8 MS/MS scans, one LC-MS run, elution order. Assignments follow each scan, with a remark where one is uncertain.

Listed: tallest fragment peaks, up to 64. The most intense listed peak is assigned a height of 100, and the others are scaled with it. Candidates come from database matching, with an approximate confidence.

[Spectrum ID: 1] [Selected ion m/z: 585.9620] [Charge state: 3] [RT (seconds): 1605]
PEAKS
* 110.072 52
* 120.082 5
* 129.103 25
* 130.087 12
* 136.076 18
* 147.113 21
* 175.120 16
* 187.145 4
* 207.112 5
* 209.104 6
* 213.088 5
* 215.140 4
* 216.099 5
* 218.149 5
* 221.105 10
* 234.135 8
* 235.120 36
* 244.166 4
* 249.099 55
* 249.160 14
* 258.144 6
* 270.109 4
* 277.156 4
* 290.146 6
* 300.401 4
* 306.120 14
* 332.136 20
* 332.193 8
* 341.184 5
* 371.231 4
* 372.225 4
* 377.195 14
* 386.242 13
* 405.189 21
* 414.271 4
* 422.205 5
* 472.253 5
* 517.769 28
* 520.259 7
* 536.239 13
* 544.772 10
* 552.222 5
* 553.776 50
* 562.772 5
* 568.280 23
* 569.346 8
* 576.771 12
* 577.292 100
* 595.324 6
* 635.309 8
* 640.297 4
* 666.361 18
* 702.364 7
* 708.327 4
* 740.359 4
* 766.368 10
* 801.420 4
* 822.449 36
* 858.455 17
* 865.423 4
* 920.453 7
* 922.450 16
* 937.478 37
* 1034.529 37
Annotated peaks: none made
Proposed peptide: unassigned
Precursor neutral mass: 1754.864 Da

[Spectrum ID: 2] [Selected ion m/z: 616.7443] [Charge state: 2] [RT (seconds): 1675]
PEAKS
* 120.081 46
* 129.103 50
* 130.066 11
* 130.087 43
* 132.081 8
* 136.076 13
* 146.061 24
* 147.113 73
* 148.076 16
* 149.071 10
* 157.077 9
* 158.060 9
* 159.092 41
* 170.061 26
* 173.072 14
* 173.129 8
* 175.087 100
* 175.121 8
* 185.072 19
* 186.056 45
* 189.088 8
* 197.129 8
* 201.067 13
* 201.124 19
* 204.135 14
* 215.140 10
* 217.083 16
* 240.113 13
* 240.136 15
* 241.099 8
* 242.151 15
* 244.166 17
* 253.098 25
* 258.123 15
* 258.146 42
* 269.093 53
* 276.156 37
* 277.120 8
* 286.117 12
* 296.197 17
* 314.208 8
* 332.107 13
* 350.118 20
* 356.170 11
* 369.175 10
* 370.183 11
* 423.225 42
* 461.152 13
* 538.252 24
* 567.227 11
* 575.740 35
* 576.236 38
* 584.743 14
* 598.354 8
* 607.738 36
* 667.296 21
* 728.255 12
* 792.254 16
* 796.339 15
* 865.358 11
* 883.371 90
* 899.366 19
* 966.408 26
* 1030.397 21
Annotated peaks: y1 147.113, y2 276.156, y3 423.225, y4 538.252, y5 667.296, y6 796.339, y7 883.371, b2 350.118, y1-H2O 129.103, y1-NH3 130.087, y2-H2O 258.146, y7-H2O 865.358, b2-H2O 332.107, b6-H2O 792.254, parent-H2O^2 607.738, int SEED 461.152, imm(F) 120.081, imm(W) 159.092
Proposed peptide: WM(diox)SEEDFEK, moderate, 75% / W(diox)MSEEDFEK, very weak, 15%
The peaks do not settle the modification site.
Precursor neutral mass: 1231.474 Da

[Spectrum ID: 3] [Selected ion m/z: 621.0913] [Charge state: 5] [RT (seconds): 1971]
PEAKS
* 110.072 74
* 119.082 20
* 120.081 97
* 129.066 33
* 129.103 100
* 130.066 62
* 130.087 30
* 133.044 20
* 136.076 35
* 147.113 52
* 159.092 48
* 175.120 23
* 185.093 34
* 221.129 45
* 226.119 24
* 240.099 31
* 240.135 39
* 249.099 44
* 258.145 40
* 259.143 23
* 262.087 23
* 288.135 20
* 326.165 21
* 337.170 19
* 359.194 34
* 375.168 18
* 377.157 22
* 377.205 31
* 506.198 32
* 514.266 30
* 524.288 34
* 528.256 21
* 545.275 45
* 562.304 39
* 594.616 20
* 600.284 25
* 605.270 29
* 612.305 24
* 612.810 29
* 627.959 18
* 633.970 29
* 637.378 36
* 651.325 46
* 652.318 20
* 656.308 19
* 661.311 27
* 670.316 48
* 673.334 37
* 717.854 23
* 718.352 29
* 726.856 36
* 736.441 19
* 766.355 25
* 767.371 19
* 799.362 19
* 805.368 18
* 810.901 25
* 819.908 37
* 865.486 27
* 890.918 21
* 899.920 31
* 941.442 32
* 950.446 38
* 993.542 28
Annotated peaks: y1 147.113, y3 377.205, y4 514.266, y5 651.325, y5^2 326.165, y9^2 528.256, y12^2 717.854, y14^2 810.901, y16^2 941.442, y16^3 627.959, b2 258.145, b3 359.194, b4 545.275, b5 673.334, b5^2 337.170, b11^2 661.311, b15^2 890.918, y1-H2O 129.103, y1-NH3 130.087, b2-H2O 240.135, b5-NH3 656.308, b16-H2O^2 950.446, int TC(cam) 262.087, int TW 288.135, imm(H) 110.072, imm(F) 120.081, imm(C(cam)) 133.044, imm(W) 159.092, y12^2 isotope 718.352
Proposed peptide: KETWQQGNTFTC(cam)SVLHEGLHN(-nh3)HHTEK, moderate, 70%
Precursor neutral mass: 3100.420 Da

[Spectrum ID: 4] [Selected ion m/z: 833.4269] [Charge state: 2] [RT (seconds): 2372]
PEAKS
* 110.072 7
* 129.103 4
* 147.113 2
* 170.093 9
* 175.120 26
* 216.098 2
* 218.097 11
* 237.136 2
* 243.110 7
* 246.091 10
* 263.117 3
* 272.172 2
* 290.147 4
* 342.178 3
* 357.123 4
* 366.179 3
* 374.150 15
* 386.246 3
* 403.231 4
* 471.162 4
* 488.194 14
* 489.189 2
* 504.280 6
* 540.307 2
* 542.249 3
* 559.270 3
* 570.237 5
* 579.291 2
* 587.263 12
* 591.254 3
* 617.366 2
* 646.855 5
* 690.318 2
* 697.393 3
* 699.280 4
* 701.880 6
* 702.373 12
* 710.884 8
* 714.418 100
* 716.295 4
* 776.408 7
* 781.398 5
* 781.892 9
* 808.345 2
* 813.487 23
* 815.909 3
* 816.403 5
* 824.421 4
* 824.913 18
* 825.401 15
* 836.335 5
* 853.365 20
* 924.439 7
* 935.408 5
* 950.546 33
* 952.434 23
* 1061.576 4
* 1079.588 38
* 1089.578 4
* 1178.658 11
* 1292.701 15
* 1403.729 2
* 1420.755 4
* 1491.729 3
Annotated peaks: none made
Proposed peptide: no peptide assigned
Precursor neutral mass: 1664.839 Da

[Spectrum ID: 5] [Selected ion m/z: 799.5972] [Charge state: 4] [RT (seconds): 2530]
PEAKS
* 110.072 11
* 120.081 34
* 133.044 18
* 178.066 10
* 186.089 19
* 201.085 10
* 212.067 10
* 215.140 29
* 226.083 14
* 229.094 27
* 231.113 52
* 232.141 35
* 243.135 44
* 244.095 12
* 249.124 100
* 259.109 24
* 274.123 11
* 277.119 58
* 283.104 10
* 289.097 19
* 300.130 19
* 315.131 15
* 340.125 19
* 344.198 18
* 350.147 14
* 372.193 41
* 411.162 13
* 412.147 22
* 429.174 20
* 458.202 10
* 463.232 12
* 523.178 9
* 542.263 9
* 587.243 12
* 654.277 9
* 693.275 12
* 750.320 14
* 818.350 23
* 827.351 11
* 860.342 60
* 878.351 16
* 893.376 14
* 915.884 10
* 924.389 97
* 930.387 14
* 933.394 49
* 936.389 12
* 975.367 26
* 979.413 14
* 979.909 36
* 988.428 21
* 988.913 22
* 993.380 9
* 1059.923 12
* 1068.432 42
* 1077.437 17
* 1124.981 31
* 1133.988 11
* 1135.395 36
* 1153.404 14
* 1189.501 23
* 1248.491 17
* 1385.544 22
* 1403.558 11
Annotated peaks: y2 232.141, y4 458.202, y5 587.243, y8 860.342, y9 975.367, y10 1135.395, y11 1248.491, y12 1385.544, y12^2 693.275, y14^2 818.350, y16^2 924.389, y17^2 988.428, y18^2 1068.432, y19^2 1124.981, y19^3 750.320, y20^2 1189.501, y24^2 1403.558, b2 277.119, b21^3 827.351, y16-NH3^2 915.884, y17-H2O^2 979.413, y17-NH3^2 979.909, y18-NH3^2 1059.923, b2-H2O 259.109, b3-H2O 372.193, b8-NH3 930.387, a2 249.124, int NA 186.089, int LE-CO 215.140, int EN-H2O 226.083, int NN 229.094, int LE 243.135, int EN 244.095, int LC(cam) 274.123, int C(cam)Q 289.097, int NNA 300.130, int NAE 315.131, int PDH 350.147, int ENNA 429.174, int PDHI 463.232, imm(H) 110.072, imm(F) 120.081, imm(C(cam)) 133.044
Proposed peptide: EFLENNAELC(cam)QPDHIHIC(cam)DGSEEEN(-nh3)GR, moderate, 70%
Precursor neutral mass: 3194.360 Da

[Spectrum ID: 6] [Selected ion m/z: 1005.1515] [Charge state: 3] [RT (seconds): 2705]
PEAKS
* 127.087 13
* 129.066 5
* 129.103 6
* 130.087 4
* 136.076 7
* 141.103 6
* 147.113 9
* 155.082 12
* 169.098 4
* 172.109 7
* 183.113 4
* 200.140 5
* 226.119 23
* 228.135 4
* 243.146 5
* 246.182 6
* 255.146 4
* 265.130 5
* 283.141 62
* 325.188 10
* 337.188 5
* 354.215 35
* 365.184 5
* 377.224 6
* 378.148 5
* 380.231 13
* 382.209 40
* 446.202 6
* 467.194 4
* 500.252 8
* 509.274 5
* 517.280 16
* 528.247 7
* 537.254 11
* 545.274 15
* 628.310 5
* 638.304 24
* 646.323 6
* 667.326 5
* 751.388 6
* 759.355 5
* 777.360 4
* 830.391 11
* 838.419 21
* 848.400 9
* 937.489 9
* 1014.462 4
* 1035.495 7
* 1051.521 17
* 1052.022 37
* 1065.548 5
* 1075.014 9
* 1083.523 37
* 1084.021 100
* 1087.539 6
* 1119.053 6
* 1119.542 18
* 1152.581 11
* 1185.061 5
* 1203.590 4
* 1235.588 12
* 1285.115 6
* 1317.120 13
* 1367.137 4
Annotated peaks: y1 147.113, y2 246.182, y3 377.224, y4 537.254, y5 638.304, y6 751.388, y7 838.419, y8 937.489, y9 1065.548, y10 1152.581, y18^2 1083.523, b2 155.082, b3 283.141, b4 382.209, b5 545.274, b6 646.323, b7 777.360, b8 848.400, y1-H2O 129.103, y1-NH3 130.087, y18-CH4SO^2 1051.521, y18-NH3^2 1075.014, b3-H2O 265.130, b4-NH3 365.184, b5-NH3 528.247, b6-H2O 628.310, b7-H2O 759.355, b8-H2O 830.391, a2 127.087, a3 255.146, a4 354.215, a5 517.280, int AP-CO 141.103, int AP 169.098, int QV-CO 200.140, int PQ 226.119, int QV 228.135, int PQV 325.188, int PPK(cam) 380.231, int PPK(cam)E 509.274, imm(Y) 136.076, y18-CH4SO^2 isotope 1052.022
Proposed peptide: GPQVYTMAPPK(cam)EEM(ox)TQSQVSITC(cam)MVK, weak, 45% / GPQVYTMAPPKE(cam)EM(ox)TQSQVSITC(cam)MVK, very weak, 10% / GPQVYTMAPPKEE(cam)M(ox)TQSQVSITC(cam)MVK, very weak, 10%
The peaks do not settle the modification site.
Precursor neutral mass: 3012.433 Da

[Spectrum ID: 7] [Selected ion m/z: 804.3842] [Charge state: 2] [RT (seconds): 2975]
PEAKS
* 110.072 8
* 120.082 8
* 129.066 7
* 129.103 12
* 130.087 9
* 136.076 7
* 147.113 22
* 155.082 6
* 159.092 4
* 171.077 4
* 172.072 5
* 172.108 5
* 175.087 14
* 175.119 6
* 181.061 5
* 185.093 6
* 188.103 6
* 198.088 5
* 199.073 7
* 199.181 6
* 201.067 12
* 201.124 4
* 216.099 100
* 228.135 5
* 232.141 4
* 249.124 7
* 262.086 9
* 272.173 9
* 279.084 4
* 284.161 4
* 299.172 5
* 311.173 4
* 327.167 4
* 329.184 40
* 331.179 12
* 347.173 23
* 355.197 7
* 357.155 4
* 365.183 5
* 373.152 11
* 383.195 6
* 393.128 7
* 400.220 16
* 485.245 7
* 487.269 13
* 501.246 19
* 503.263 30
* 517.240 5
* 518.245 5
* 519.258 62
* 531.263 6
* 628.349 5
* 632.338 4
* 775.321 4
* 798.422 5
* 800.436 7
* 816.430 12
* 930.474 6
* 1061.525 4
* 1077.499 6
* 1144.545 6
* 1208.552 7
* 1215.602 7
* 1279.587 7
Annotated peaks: y1 147.113, y2 365.183, y4 519.258, y5 632.338, y7 816.430, y8 930.474, y9 1077.499, y10 1208.552, y11 1279.587, b2 216.099, b3 329.184, b4 400.220, b5 531.263, y1-H2O 129.103, y1-NH3 130.087, y2-H2O 347.173, y4-H2O 501.246, y7-H2O 798.422, y10-CH4SO 1144.545, b2-H2O 198.088, b2-NH3 199.073, b3-H2O 311.173, b4-NH3 383.195, b7-NH3 775.321, a2 188.103, a5 503.263, int PG 155.082, int PS 185.093, int SL 201.124, int NL 228.135, int M(ox)N 262.086, int MM(ox) 279.084, int NLA 299.172, int SLPG 355.197, int PGW(diox) 373.152, int MM(ox)N 393.128, imm(W) 159.092
Proposed peptide: TNLAMM(ox)NPSLPGW(diox)K, strong, 85%
Calculated monoisotopic mass: 1606.7483 Da; Cleavages seen: 10 of 13; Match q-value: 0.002; Precursor neutral mass: 1606.754 Da; Order not shown by the fragments: T1-N2, P8-S9, P11-G12

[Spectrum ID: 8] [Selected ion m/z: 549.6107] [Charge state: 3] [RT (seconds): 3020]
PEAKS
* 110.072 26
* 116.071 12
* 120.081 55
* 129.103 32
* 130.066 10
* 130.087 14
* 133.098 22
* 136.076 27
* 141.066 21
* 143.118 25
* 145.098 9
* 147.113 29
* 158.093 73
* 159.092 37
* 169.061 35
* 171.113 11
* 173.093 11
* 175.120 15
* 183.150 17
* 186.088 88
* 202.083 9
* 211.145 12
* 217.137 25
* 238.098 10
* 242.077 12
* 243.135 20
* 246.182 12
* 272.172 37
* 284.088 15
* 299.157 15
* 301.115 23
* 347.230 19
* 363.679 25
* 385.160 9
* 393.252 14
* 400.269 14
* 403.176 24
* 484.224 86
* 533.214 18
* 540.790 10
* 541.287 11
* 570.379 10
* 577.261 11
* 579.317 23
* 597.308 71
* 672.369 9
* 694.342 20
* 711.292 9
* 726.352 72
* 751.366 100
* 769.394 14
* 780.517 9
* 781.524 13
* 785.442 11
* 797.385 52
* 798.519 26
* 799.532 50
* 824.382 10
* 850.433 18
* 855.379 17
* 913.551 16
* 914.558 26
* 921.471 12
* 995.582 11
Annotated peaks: y1 147.113, y2 246.182, y3 393.252, y5 579.317, y6 694.342, y7 751.366, y8 850.433, y9 921.471, b5 484.224, b6 597.308, b7 726.352, b8 797.385, y1-H2O 129.103, y1-NH3 130.087, b2-CH4SO 141.066, a8 769.394, imm(F) 120.081
Proposed peptide: M(ox)GT(-h2o)PVLEAVGDGEFVK, weak, 60% / MGT(-h2o)P(ox)VLEAVGDGEFVK, very weak, 15%
The peaks do not settle the modification site.
Precursor neutral mass: 1645.810 Da

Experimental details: Sample from Homo sapiens. Digest: trypsin. Run on Q Exactive, fragmented with HCD.